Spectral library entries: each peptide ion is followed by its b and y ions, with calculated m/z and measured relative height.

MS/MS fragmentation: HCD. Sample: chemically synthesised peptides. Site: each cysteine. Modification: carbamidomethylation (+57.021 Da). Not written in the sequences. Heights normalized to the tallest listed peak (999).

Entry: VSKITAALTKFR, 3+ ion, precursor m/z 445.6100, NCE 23
(175.119 27) "y1"
(187.108 165) "b2"
(225.645 26) "y3 2+"
(276.169 121) "y4 2+"
(300.689 8) "b6 2+"
(315.203 48) "b3"
(322.187 77) "y2"
(332.711 103) "y5 2+"
(336.208 45) "b7 2+"
(368.229 75) "y6 2+"
(392.750 26) "b8 2+"
(403.748 63) "y7 2+"
(428.287 61) "b4"
(443.274 26) "b9 2+"
(450.282 151) "y3"
(454.272 405) "y8 2+"
(510.814 717) "y9 2+"
(529.334 8) "b5"
(551.330 354) "y4"
(574.861 737) "y10 2+"
(600.372 35) "b6"
(618.377 999) "y11 2+"
(664.414 91) "y5"
(671.409 162) "b7"
(735.451 49) "y6"
(784.493 35) "b8"
(806.488 35) "y7"
(885.540 14) "b9"
(907.536 62) "y8"
(1020.620 23) "y9"

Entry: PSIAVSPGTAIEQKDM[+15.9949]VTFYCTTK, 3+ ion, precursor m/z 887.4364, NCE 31
(147.113 130) "y1"
(185.092 873) "b2"
(248.160 119) "y2"
(298.176 625) "b3"
(349.208 163) "y3"
(369.213 999) "b4"
(468.282 210) "b5"
(509.239 315) "y4"
(510.247 43) "y8 2+"
(555.314 102) "b6"
(672.302 280) "y5"
(705.326 47) "y11 2+"
(769.355 34) "y12 2+"
(819.371 211) "y6"
(890.418 64) "y14 2+"
(920.418 357) "y7"
(925.937 58) "y15 2+"
(1004.971 52) "y17 2+"
(1019.487 108) "y8"
(1053.498 535) "y18 2+"
(1097.014 318) "y19 2+"
(1146.548 110) "y20 2+"
(1166.522 79) "y9"
(1182.067 81) "y21 2+"
(1281.549 127) "y10"
(1282.125 37) "y23 2+"
(1409.644 110) "y11"
(1537.703 66) "y12"
(1666.745 76) "y13"
(1779.829 32) "y14"

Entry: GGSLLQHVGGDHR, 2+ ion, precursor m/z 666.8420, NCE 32
(175.119 180) "y1"
(202.082 78) "b3"
(312.178 999) "y2"
(315.166 142) "b4"
(389.191 59) "y7 2+"
(427.205 12) "y3"
(428.250 75) "b5"
(453.220 14) "y8 2+"
(484.226 31) "y4"
(509.762 59) "y9 2+"
(541.248 312) "y5"
(556.309 19) "b6"
(566.305 37) "y10 2+"
(609.821 25) "y11 2+"
(638.331 12) "y12 2+"
(640.316 222) "y6"
(693.368 130) "b7"
(777.375 333) "y7"
(792.436 130) "b8"
(849.458 24) "b9"
(905.434 193) "y8"
(1018.518 81) "y9"
(1021.506 183) "b11"
(1158.565 19) "b12"

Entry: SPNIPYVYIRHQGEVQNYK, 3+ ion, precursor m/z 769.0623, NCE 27
(147.113 19) "y1"
(185.092 94) "b2"
(299.135 188) "b3"
(412.219 171) "b4"
(424.219 25) "y3"
(552.278 20) "y4"
(651.346 19) "y5"
(763.399 17) "b13 2+"
(767.892 49) "y12 2+"
(817.426 47) "y13 2+"
(837.410 16) "y7"
(898.958 50) "y14 2+"
(947.484 999) "y15 2+"
(1004.026 40) "y16 2+"
(1061.047 72) "y17 2+"

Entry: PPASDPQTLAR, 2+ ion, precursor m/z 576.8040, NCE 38
(175.119 62) "y1"
(195.113 43) "b2"
(246.156 19) "y2"
(266.150 15) "b3"
(343.203 33) "y6 2+"
(353.182 17) "b4"
(359.240 15) "y3"
(460.288 33) "y4"
(468.209 106) "b5"
(528.278 61) "y10 2+"
(588.346 19) "y5"
(685.399 999) "y6"
(794.368 6) "b8"
(800.426 40) "y7"
(887.458 175) "y8"
(958.495 188) "y9"
(1055.548 195) "y10"

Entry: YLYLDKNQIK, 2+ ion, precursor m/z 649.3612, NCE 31
(147.113 180) "y1"
(260.197 71) "y2"
(277.155 863) "b2"
(315.700 9) "y5 2+"
(373.214 34) "y6 2+"
(388.255 37) "y3"
(429.756 118) "y7 2+"
(440.218 217) "b3"
(502.298 168) "y4"
(511.287 807) "y8 2+"
(519.766 24) "b8 2+"
(553.302 8) "b4"
(567.830 311) "y9 2+"
(630.393 278) "y5"
(668.329 32) "b5"
(745.420 578) "y6"
(796.424 23) "b6"
(858.504 610) "y7"
(910.467 26) "b7"
(1021.568 999) "y8"
(1038.526 104) "b8"
(1134.652 86) "y9"
(1151.609 41) "b9"

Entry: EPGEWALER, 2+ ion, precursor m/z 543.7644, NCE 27
(175.119 135) "y1"
(227.103 12) "b2"
(284.124 10) "b3"
(304.162 260) "y2"
(337.685 83) "y5 2+"
(402.206 7) "y6 2+"
(413.167 4) "b4"
(417.246 440) "y3"
(430.717 20) "y7 2+"
(479.243 165) "y8 2+"
(488.283 999) "y4"
(599.246 4) "b5"
(670.283 3) "b6"
(674.362 834) "y5"
(783.367 5) "b7"
(803.405 31) "y6"
(860.426 232) "y7"
(957.479 7) "y8"

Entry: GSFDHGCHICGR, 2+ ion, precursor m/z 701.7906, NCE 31
(232.140 160) "y2"
(392.171 285) "y3"
(498.716 999) "y8 2+"
(505.255 162) "y4"
(544.215 144) "b5"
(556.230 297) "y9 2+"
(629.764 160) "y10 2+"
(642.314 185) "y5"
(802.345 206) "y6"
(859.366 885) "y7"
(898.326 133) "b8"
(996.425 215) "y8"
(1111.452 128) "y9"

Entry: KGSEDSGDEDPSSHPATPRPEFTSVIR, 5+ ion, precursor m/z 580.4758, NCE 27
(175.119 49) "y1"
(186.124 17) "b2"
(388.656 27) "b8 2+"
(402.198 35) "b4"
(453.178 25) "b9 2+"
(490.940 33) "y13 3+"
(510.691 17) "b10 2+"
(517.225 101) "b5"
(536.627 27) "y14 3+"
(565.637 53) "y15 3+"
(594.648 96) "y16 3+"
(604.257 86) "b6"
(626.999 999) "y17 3+"
(651.862 25) "y11 2+"
(661.279 72) "b7"
(665.341 207) "y18 3+"
(708.355 97) "y19 3+"
(735.907 219) "y13 2+"
(746.698 53) "y20 3+"
(765.705 56) "y21 3+"
(776.306 169) "b8"
(804.436 36) "y14 2+"
(847.952 32) "y15 2+"
(905.348 39) "b9"
(1020.375 40) "b10"

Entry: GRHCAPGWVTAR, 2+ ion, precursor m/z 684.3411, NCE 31
(175.119 763) "y1"
(214.130 624) "b2"
(246.156 98) "y2"
(347.204 69) "y3"
(351.189 115) "b3"
(446.272 78) "y4"
(461.709 332) "b8 2+"
(511.243 297) "b9 2+"
(561.767 226) "b10 2+"
(577.780 702) "y10 2+"
(582.257 317) "b5"
(597.285 136) "b11 2+"
(655.830 69) "y11 2+"
(689.373 69) "y6"
(736.331 130) "b7"
(786.426 963) "y7"
(857.463 416) "y8"
(922.410 175) "b8"
(1017.493 579) "y9"
(1021.478 215) "b9"
(1122.526 121) "b10"
(1154.552 999) "y10"
(1193.563 278) "b11"

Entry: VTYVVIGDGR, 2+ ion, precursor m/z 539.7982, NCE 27
(175.119 15) "y1"
(201.123 284) "b2"
(232.140 181) "y2"
(259.140 2) "y5 2+"
(308.674 26) "y6 2+"
(347.167 77) "y3"
(358.208 8) "y7 2+"
(364.187 270) "b3"
(404.189 477) "y4"
(439.740 89) "y8 2+"
(463.255 311) "b4"
(490.264 20) "y9 2+"
(517.273 659) "y5"
(562.324 109) "b5"
(616.341 999) "y6"
(675.408 25) "b6"
(715.410 434) "y7"
(732.429 2) "b7"
(847.456 2) "b8"
(878.473 518) "y8"
(979.521 87) "y9"

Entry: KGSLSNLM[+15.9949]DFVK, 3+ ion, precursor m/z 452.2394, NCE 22
(147.113 336) "y1"
(197.128 9) "y3 2+"
(237.140 27) "b5 2+"
(246.181 106) "y2"
(254.642 6) "y4 2+"
(273.156 25) "b3"
(294.161 25) "b6 2+"
(328.160 68) "y5 2+"
(350.703 81) "b7 2+"
(384.702 413) "y6 2+"
(386.240 275) "b4"
(393.250 111) "y3"
(424.221 65) "b8 2+"
(441.723 73) "y7 2+"
(473.272 131) "b5"
(481.734 58) "b9 2+"
(485.239 23) "y8 2+"
(508.277 859) "y4"
(541.781 31) "y9 2+"
(555.268 40) "b10 2+"
(587.315 911) "b6"
(604.803 18) "b11 2+"
(655.312 999) "y5"
(700.399 263) "b7"
(768.396 230) "y6"
(847.434 20) "b8"
(882.439 50) "y7"
(962.461 66) "b9"
(969.471 8) "y8"
(1109.530 28) "b10"

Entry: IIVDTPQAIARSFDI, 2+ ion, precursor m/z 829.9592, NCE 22
(132.102 7) "y1"
(227.175 725) "b2"
(247.129 104) "y2"
(326.244 214) "b3"
(394.197 48) "y3"
(411.229 43) "y7 2+"
(441.271 193) "b4"
(481.229 47) "y4"
(542.318 538) "b5"
(559.304 252) "y10 2+"
(589.848 21) "b11 2+"
(609.828 106) "y11 2+"
(633.364 56) "b12 2+"
(637.330 176) "y5"
(639.371 15) "b6"
(667.341 21) "y12 2+"
(706.898 86) "b13 2+"
(708.367 457) "y6"
(716.875 504) "y13 2+"
(764.412 366) "b14 2+"
(767.430 43) "b7"
(773.417 63) "y14 2+"
(821.452 444) "y7"
(838.467 93) "b8"
(892.489 110) "y8"
(951.551 134) "b9"
(1020.547 31) "y9"
(1022.588 62) "b10"
(1117.600 999) "y10"
(1178.689 74) "b11"
(1218.648 176) "y11"
(1265.721 34) "b12"
(1333.675 326) "y12"
(1412.790 30) "b13"
(1432.743 288) "y13"
(1527.817 10) "b14"

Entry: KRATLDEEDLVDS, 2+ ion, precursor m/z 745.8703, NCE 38
(106.050 66) "y1"
(221.077 190) "y2"
(285.203 43) "b2"
(320.145 20) "y3"
(343.203 162) "b6 2+"
(356.240 14) "b3"
(407.725 129) "b7 2+"
(433.229 4) "y4"
(457.288 47) "b4"
(472.246 151) "b8 2+"
(529.759 999) "b9 2+"
(570.372 120) "b5"
(586.301 97) "b10 2+"
(635.836 9) "b11 2+"
(685.399 420) "b6"
(693.349 6) "b12 2+"
(814.442 145) "b7"
(943.484 108) "b8"
(1058.511 998) "b9"
(1171.595 180) "b10"
(1270.664 23) "b11"